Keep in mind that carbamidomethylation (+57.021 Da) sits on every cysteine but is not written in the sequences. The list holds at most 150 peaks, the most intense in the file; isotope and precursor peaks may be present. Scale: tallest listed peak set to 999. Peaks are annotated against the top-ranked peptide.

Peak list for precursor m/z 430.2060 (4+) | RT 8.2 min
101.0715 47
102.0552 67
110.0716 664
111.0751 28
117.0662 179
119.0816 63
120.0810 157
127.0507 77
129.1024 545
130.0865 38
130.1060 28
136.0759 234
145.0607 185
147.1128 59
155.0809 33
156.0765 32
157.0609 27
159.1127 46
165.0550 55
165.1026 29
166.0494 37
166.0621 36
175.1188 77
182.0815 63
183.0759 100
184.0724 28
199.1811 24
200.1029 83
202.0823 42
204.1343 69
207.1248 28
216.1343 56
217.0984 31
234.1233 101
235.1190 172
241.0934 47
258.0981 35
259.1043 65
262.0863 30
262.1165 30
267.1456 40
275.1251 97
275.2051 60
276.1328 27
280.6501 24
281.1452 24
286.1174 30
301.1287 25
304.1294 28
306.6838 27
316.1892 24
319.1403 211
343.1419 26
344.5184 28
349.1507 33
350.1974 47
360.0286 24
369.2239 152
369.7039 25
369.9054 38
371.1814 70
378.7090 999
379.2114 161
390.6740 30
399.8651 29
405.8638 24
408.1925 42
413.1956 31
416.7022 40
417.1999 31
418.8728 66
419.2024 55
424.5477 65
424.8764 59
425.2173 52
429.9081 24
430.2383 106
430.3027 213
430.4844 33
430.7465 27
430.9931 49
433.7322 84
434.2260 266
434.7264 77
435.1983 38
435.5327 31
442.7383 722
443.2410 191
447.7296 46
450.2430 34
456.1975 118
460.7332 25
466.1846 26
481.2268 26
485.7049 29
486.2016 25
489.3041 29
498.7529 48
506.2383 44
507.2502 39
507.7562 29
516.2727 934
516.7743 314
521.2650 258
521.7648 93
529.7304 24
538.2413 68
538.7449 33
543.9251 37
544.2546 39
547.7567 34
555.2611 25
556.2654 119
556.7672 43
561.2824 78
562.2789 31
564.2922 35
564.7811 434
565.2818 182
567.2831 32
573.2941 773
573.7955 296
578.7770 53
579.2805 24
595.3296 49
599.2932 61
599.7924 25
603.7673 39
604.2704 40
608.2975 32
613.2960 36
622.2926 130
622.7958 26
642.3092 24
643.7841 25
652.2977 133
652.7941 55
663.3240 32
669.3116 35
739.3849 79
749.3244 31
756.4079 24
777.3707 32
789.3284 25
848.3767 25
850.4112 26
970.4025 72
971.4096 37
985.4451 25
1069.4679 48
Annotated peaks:
ion	m/z
y1 +Y	182.0815
y2 +H	319.1403
y3 +H	456.1975
y5 +NV	669.3116
y8 +GDE	970.4025
y8^2	485.7049
y9 +V	1069.4679
y10^2 +H	603.7673
y11^2 +P	652.2977
y11^3	435.1983
b2 +AQ	200.1029
b9^2	460.7332
y2-H2O	301.1287
y6-H2O^2	390.6740
y11-NH3^2	643.7841
b2-NH3	183.0759
imm Q	101.0715
imm E	102.0552
imm H	110.0716
imm Y	136.0759
imm H iso1	111.0751
y11^3 iso1	435.5327
y10^2 iso1	604.2704
y11^2 iso1	652.7941
y8 iso1	971.4096
Match: AQSKPHVGDENVHHY
Confidence: 98%
Alternative assignments: none in contention
Modified residues: none
Calculated monoisotopic mass: 1716.7968 Da
Mass error: -1.1 ppm
Source protein: Co-chaperone protein SBA1 (SBA1, P28707)
Measured neutral mass: 1716.795 Da
Stretches of unproven order: A1-Q2, S3-K4, G8-D9, N11-V12

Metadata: Taxonomy: Saccharomyces cerevisiae. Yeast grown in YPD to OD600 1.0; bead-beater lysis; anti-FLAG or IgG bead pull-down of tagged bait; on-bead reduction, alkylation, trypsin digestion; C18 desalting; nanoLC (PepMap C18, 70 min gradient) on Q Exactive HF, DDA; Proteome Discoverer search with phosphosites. Sample conditions: material: affinity-purified protein complexes from cell lysate; medium: YPD rich medium; time: grown to OD600 1.0; extract: anti-FLAG or IgG bead affinity purification, on-bead trypsin digest. The enzyme used for digestion was trypsin. Fragmentation by HCD; spectra measured on Q Exactive HF.